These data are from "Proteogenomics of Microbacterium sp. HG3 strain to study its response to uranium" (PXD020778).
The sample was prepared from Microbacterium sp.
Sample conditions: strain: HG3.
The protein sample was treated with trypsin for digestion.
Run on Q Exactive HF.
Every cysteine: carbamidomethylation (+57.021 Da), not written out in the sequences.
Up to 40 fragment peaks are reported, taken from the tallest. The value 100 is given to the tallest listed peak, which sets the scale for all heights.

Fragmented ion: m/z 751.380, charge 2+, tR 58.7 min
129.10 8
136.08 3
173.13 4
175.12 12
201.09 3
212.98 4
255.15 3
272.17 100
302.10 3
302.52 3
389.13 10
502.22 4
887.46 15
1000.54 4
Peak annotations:
175.12	y1 +R
272.17	y2 +P
887.46	y8
1000.54	y9 +L
502.22	b5
255.15	y2-17
173.13	a2
302.10	DDA internal
389.13	SDDA internal
Candidate peptides:
1. LSDDALSQITADPR: 90%
Modified residues: none
Chemical formula: C62H104N18O25
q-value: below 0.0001
Measured neutral mass: 1500.745 Da
Residues the ladder does not order: L1-A5, S7-D12